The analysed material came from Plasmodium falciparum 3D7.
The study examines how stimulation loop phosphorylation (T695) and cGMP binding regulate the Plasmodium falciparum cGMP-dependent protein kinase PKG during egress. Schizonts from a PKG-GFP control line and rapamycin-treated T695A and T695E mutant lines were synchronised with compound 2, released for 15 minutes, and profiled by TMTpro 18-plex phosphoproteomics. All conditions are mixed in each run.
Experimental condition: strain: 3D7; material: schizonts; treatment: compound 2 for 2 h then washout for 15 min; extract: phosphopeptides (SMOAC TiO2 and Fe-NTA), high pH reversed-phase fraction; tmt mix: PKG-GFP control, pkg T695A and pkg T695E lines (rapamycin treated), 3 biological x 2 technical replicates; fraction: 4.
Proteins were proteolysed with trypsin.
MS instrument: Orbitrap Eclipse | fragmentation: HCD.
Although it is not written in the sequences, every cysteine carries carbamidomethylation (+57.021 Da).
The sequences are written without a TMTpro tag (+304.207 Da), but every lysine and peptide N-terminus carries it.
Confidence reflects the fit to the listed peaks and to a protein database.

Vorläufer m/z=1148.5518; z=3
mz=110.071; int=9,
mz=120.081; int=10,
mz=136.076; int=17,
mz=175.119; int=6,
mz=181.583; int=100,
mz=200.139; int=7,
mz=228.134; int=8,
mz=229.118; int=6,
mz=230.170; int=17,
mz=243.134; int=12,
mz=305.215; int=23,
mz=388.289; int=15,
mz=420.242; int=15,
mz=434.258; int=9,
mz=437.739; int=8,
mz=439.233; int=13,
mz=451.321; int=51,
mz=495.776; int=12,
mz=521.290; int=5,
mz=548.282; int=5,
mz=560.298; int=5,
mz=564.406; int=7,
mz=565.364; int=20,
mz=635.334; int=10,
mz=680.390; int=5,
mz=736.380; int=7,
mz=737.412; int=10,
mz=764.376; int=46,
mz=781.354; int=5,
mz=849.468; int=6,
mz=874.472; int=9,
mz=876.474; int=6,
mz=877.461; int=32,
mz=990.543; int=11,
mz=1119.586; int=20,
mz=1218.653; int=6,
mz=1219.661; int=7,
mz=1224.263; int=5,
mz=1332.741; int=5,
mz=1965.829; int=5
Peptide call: DTNEIIEVINILDT(ph)DNEEDHGDNK (prob. 0.99)
Modified residues: phosphorylation on T14
Formula: C129[13C]14H230N33[15N]4O58P
Calculated monoisotopic mass: 3442.6274 Da
Explained intensity: 58%
Cleavages seen: 13 of 23
Observed mass: 3442.634 Da
Peak labels:
mz=110.071; int=9; label=H immonium,
mz=120.081; int=10; label=?,
mz=136.076; int=17; label=?,
mz=175.119; int=6; label=?,
mz=181.583; int=100; label=?,
mz=200.139; int=7; label=int IN-CO,
mz=228.134; int=8; label=int IN,
mz=229.118; int=6; label=int EV,
mz=230.170; int=17; label=?,
mz=243.134; int=12; label=int EI,
mz=305.215; int=23; label=tag ion,
mz=388.289; int=15; label=?,
mz=420.242; int=15; label=b1,
mz=434.258; int=9; label=?,
mz=437.739; int=8; label=y5²⁺,
mz=439.233; int=13; label=?,
mz=451.321; int=51; label=y1,
mz=495.776; int=12; label=?,
mz=521.290; int=5; label=b2,
mz=548.282; int=5; label=?,
mz=560.298; int=5; label=?,
mz=564.406; int=7; label=?,
mz=565.364; int=20; label=y2,
mz=635.334; int=10; label=b3,
mz=680.390; int=5; label=y3,
mz=736.380; int=7; label=a4,
mz=737.412; int=10; label=y4,
mz=764.376; int=46; label=b4,
mz=781.354; int=5; label=?,
mz=849.468; int=6; label=a5,
mz=874.472; int=9; label=y5,
mz=876.474; int=6; label=?,
mz=877.461; int=32; label=b5,
mz=990.543; int=11; label=b6,
mz=1119.586; int=20; label=b7,
mz=1218.653; int=6; label=b8,
mz=1219.661; int=7; label=b8 iso1,
mz=1224.263; int=5; label=?,
mz=1332.741; int=5; label=?,
mz=1965.829; int=5; label=?